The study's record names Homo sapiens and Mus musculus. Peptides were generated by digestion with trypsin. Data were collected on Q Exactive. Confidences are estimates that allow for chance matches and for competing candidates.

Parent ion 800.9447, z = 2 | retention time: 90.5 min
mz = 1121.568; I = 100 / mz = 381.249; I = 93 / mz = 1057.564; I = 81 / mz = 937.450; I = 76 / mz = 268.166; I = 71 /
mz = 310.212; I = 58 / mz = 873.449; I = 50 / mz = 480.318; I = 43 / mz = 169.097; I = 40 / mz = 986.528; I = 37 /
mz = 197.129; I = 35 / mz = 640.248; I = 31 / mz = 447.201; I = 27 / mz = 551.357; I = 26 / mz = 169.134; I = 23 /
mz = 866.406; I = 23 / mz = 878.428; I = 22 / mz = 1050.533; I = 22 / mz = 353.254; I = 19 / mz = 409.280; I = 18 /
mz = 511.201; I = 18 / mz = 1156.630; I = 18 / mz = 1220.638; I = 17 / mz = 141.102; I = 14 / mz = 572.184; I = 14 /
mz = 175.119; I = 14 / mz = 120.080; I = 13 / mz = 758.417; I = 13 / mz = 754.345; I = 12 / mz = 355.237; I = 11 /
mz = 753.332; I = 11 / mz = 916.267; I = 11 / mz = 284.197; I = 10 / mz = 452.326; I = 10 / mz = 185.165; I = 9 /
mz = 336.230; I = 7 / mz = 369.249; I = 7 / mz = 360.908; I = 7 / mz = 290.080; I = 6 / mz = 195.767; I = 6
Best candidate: APVLVALALIEC[+57.0215]GM[+15.9949]K, confident
Molecular formula: C71H125N17O20S2 | Precursor mass error: +1.3 ppm | Intensity explained: 80% | Backbone bonds with an ion: 10 of 14 | Organism: Homo sapiens
Ions assigned:
| m/z | ion |
|---|---|
| 1121.568 | y10 |
| 381.249 | b4 |
| 937.450 | y8 |
| 268.166 | b3 |
| 310.212 | internal PVL |
| 873.449 | y8-CH4SO |
| 480.318 | b5 |
| 169.097 | b2 |
| 986.528 | y9-CH4SO |
| 197.129 | internal PV |
| 640.248 | y5 |
| 447.201 | y4-CH4SO |
| 551.357 | b6 |
| 169.134 | internal PV-CO |
| 866.406 | y7 |
| 1050.533 | y9 |
| 353.254 | a4 |
| 409.280 | internal PVLV |
| 511.201 | y4 |
| 1220.638 | y11 |
| 141.102 | a2 |
| 355.237 | internal VALA |
| 753.332 | y6 |
| 284.197 | internal LVA |
| 452.326 | a5 |
| 369.249 | internal ALAL |
| 290.080 | internal EC[+57.0215] |